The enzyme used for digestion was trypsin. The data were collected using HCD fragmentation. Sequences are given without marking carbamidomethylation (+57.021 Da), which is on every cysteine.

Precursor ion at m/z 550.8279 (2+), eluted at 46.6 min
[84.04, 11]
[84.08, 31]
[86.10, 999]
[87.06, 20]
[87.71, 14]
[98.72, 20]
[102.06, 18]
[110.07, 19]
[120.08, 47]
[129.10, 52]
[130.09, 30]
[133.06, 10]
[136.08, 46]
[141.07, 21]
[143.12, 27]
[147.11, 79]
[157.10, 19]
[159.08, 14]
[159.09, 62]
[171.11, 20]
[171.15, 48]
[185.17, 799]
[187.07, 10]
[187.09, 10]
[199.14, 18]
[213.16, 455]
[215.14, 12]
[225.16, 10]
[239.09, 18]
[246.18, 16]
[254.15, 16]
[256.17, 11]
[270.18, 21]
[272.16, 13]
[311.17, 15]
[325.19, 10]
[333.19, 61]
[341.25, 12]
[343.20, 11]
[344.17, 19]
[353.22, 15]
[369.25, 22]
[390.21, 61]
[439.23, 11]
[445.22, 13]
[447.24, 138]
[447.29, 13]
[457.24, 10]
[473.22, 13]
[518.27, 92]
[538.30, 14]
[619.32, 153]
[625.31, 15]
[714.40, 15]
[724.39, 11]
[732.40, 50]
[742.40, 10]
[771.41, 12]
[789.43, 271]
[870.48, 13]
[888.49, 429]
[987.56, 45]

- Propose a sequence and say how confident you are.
  IVVGLTAGGWK
P(correct): 99%

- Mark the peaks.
  84.08 (Imm-K-NH3), 86.10 (Imm-L/I), 129.10 (y1-H2O), 130.09 (y1-NH3), 143.12 (int(GL-CO)), 147.11 (y1), 157.10 (int(VG)), 159.09 (Imm-W), 171.11 (int(GL)), 171.15 (int(VV-CO)), 185.17 (a2), 199.14 (int(VV)), 213.16 (b2), 215.14 (int(LT)), 254.15 (int(GLT-H2O)), 256.17 (int(VVG)), 270.18 (int(VGL)), 272.16 (int(GLT)), 333.19 (y2), 341.25 (a4), 343.20 (int(GLTA)), 369.25 (b4), 390.21 (y3), 447.24 (y4), 518.27 (y5), 619.32 (y6), 714.40 (y7-H2O), 732.40 (y7), 771.41 (y8-H2O), 789.43 (y8), 870.48 (y9-H2O), 888.49 (y9), 987.56 (y10)

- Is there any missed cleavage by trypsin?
  Count: 0.

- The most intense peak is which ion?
  m/z 86.10 is assigned as Imm-L/I, that is, the immonium ion of leucine or isoleucine.

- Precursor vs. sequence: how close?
  theoretical_mz=550.8268; error=+2.1 ppm.

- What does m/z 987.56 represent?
  The signal at m/z 987.56 corresponds to y10, namely the last 10 residues (VVGLTAGGWK), charge 1+.